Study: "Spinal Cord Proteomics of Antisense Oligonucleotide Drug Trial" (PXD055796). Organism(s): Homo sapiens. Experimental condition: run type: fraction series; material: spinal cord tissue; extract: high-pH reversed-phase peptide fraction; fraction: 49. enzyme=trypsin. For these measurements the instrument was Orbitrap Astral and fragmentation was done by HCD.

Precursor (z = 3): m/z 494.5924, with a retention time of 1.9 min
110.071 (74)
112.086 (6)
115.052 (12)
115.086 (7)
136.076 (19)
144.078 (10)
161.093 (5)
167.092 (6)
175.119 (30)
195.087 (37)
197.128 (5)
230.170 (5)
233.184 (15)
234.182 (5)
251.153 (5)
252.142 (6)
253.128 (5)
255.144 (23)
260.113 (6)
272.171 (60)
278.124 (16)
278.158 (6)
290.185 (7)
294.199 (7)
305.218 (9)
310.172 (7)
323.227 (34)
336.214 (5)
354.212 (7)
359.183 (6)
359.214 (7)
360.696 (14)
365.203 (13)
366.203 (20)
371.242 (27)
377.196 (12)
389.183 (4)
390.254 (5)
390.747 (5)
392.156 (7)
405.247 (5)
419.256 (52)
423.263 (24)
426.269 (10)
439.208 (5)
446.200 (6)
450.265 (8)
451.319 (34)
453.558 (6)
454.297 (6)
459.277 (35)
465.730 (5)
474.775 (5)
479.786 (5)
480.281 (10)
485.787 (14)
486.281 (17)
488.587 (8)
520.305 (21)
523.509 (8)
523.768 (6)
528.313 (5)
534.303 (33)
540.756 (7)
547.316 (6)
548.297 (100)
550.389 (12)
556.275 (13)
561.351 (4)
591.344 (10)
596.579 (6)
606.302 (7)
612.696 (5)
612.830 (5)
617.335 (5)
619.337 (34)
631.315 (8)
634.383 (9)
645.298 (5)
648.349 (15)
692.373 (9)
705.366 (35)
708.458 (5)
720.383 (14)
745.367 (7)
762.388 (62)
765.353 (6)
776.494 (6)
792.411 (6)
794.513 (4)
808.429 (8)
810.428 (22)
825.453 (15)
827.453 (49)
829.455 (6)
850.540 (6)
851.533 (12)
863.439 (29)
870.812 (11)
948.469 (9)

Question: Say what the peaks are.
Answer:
R-NH3 immonium 112.086
Y immonium 136.076
y1 175.119
internal VP 197.128
y2-NH3 255.144
y2 272.171
y3-NH3 354.212
y3 371.242
internal GGNY 392.156
b1 419.256
prec-H2O^3+ 488.587
a2 520.305
y4 534.303
b2 548.297
a3 591.344
b3 619.337
y5-NH3 631.315
y5 648.349
y6 705.366
b4 720.383
y7-NH3 745.367
y7 762.388
y8 863.439
b7 948.469

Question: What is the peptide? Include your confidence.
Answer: (tmtpro)-NEATGGNYVPR (firm, 99%)

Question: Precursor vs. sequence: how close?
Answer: By calculation the m/z is 494.5938, which means an error of -2.8 ppm.

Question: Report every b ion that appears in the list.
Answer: b1, b2, b3, b4 and b7.

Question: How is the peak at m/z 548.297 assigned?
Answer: m/z 548.297 is b2: the first 2 residues (NE), charge 1+.